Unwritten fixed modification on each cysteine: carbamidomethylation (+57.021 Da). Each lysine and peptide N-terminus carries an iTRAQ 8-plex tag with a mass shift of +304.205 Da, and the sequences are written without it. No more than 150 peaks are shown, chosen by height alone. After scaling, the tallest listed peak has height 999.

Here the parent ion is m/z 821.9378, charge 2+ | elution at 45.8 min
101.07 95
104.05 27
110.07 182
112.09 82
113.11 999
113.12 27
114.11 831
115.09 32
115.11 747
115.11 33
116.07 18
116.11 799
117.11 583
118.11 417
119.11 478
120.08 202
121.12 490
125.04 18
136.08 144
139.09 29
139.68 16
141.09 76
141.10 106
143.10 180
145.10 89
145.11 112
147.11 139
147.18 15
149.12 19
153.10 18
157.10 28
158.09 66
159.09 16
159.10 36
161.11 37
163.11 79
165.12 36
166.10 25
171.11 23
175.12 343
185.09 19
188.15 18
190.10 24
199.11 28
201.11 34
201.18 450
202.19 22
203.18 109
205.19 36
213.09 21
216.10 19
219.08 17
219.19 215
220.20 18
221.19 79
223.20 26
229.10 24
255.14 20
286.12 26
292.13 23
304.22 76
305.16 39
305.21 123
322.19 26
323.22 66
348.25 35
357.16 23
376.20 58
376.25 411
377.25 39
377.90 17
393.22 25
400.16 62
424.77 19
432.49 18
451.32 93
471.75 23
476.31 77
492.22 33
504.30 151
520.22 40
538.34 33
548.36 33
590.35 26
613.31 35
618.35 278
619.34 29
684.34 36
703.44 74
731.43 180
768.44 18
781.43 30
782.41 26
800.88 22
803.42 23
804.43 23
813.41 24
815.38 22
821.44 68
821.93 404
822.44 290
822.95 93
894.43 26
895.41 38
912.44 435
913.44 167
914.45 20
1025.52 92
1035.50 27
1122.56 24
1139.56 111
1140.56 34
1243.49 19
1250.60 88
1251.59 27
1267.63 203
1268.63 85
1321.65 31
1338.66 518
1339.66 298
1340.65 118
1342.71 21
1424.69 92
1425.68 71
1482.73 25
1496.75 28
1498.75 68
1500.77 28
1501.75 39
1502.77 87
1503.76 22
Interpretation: AQNLPMAGYAFR 99%
Modified residues: only the fixed ones
Chemical formula: C67[13C]7H115N20[15N]O19S
Monoisotopic mass: 1641.8604 Da
Matched intensity: 66%
Source protein: Ribosome biogenesis protein NOP53 (PCOR1329_LOCUS23675, A0ABN9RZY7)
Location: 78-89
Measured neutral mass: 1641.861 Da
Residues the ladder does not order: G8-Y9
Annotation: immonium Q 101.07 | immonium M 104.05 | immonium R-NH3 112.09 | tag reporter 113.11 | tag reporter 113.12 | tag reporter 114.11 | tag reporter 115.11 | tag reporter 115.11 | tag reporter 116.11 | tag reporter 117.11 | tag reporter 118.11 | tag reporter 119.11 | tag reporter 121.12 | immonium Y 136.08 | y_1-NH3+ 158.09 | y_1+ 175.12 | internal AGY 292.13 | y_2-NH3+ 305.16 | intact tag 305.21 | y_2+ 322.19 | a_1+ 348.25 | internal PMAG 357.16 | y_3-NH3+ 376.20 | b_1+ 376.25 | b_1+ iso1 377.25 | y_3+ 393.22 | a_2+ 476.31 | b_2+ 504.30 | internal PMAGY 520.22 | a_3+ 590.35 | y_5+ 613.31 | b_3+ 618.35 | b_3+ iso1 619.34 | y_6+ 684.34 | a_4+ 703.44 | b_4+ 731.43 | p-NH3++ 813.41 | y_7+ 815.38 | p++ 821.93 | p++ iso1 822.44 | y_8-NH3+ 895.41 | y_8+ 912.44 | y_8+ iso1 913.44 | y_9+ 1025.52 | y_10-NH3+ 1122.56 | y_10+ 1139.56 | y_10+ iso1 1140.56 | y_11-NH3+ 1250.60 | y_11+ 1267.63 | y_11+ iso1 1268.63

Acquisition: The sample derives from Prorocentrum donghaiense. The study asks how temperature changes the proteome of the marine dinoflagellate Prorocentrum donghaiense. Cultures were acclimated semi-continuously at 19, 22, 25 and 28 °C, and two biological replicates per temperature were combined in one iTRAQ 8-plex set that was fractionated before LC-MS/MS. The sample: material: cells; medium: K medium in filtered seawater (30 psu); itraq mix: 19, 22, 25 and 28 °C, two biological replicates each. The protease used was trypsin. Peptides were fragmented with HCD and the spectra were recorded on Q Exactive.